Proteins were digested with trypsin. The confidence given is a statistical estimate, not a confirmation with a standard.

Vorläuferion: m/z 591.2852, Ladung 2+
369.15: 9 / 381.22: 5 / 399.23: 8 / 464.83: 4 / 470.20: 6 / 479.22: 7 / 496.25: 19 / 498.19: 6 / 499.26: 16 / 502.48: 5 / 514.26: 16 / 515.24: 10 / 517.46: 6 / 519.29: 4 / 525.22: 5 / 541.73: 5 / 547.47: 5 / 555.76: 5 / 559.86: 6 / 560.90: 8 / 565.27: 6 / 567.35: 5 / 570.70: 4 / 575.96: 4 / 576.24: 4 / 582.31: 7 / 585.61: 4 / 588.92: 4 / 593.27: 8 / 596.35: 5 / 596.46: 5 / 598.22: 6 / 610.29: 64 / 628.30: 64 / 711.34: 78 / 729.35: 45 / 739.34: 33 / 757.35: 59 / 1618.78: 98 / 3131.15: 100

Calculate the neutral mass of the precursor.
1180.556 Da, which is the difference m/z − 1.00728 multiplied by 2.

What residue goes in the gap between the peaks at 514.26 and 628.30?
A residue mass of 114.04, that of asparagine (N), matches the observed gap of 114.04.

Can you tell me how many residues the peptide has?
Length: 9 residues.

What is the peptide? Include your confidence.
ELRDNEFMK
Assignment confidence: 0.98

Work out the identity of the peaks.
  381.22 b(3)-H2O
  399.23 b(3)
  496.25 b(4)-H2O
  499.26 internal LRDN
  514.26 b(4)
  610.29 b(5)-H2O
  628.30 b(5)
  729.35 a(6)
  739.34 b(6)-H2O
  757.35 b(6)

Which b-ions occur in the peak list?
b3, b4, b5 and b6.

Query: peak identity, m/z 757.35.
It is b(6) at m/z 757.35: the first 6 residues (ELRDNE), charge 1+.

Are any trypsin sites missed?
1 left uncut: after R3.